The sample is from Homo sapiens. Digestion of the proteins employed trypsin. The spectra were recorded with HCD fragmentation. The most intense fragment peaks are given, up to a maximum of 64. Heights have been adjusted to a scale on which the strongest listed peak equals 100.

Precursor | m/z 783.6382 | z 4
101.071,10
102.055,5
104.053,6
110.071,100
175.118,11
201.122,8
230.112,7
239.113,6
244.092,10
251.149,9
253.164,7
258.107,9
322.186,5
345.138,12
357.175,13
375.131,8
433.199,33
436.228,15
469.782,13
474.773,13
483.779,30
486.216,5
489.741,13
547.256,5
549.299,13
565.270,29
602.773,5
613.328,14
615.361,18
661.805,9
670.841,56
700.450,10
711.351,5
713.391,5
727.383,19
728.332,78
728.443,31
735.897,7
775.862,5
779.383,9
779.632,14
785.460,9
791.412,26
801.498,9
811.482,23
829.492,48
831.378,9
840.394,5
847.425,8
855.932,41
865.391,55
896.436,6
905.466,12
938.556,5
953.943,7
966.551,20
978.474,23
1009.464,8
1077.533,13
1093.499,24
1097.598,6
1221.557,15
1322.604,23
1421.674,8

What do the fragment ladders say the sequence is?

The neutral mass of the precursor (m/z 783.6382, 4+) is 3130.524 Da.

y series, C-terminal end first, starting from the mass of water plus a proton (19.018):
y1 175.118: +156.100 = R
y2 322.186: +147.068 = F
y3 436.228: +114.042 = N
y4 565.270: +129.042 = E
y5 728.332: +163.062 = Y
y6 865.391: +137.059 = H
y7 978.474: +113.083 = L/I
y8 1093.499: +115.025 = D
y9 1221.557: +128.058 = Q
y10 1322.604: +101.047 = T
y11 1421.674: +99.070 = V
Step from the final y ion to the whole peptide (MH+): 1709.86 = an unassigned stretch

b series, read from the N-terminus, beginning at a proton (1.007):
b? 615.361: +614.354 = an unassigned stretch
b? 728.443: +113.082 = L/I
b? 829.492: +101.049 = T
b? 966.551: +137.059 = H
b? 1097.598: +131.047 = M

Joining the ladders at b 1097.598 and y 1421.674: 613.27 = an unassigned stretch

Partial sequence: [614.354]LTHM[613.27]VTQDLHYENFR. Any L could be I.

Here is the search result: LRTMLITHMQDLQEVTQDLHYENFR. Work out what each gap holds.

Gap 614.354 -> LRTML (614.357)
Gap 613.27 -> QDLQE (613.271)
Total: 3130.533 Da calculated, 3130.524 Da from the precursor.

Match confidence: 0.99
Assigned peaks:
101.071 imm. Q
102.055 imm. E
104.053 imm. M
110.071 imm. H
175.118 y1
201.122 internal VT
230.112 internal TQ
239.113 internal TH
244.092 internal QD
251.149 internal LH
253.164 b2-NH3
258.107 internal QE
322.186 y2
345.138 internal TQD
357.175 internal QDL
375.131 internal MQD
433.199 y6++
436.228 y3
474.773 b8-H2O++
483.779 b8++
486.216 internal DLQE
489.741 y7++
547.256 y8++
549.299 b9++
565.270 y4
602.773 y9-NH3++
613.328 b10++
615.361 b5
661.805 y10++
670.841 b11++
700.450 a6
727.383 b12++
728.332 y5
728.443 b6
775.862 y12++
779.383 prec-NH3++++
779.632 prec-NH3++++ iso1
791.412 b13++
801.498 a7
811.482 b7-H2O
829.492 b7
831.378 y13-NH3++
847.425 b14-NH3++
855.932 b14++
865.391 y6
896.436 y14++
905.466 b15++
938.556 a8
953.943 y15++
966.551 b8
978.474 y7
1009.464 y16-NH3++
1077.533 b18++
1093.499 y8
1097.598 b9
1221.557 y9
1322.604 y10
1421.674 y11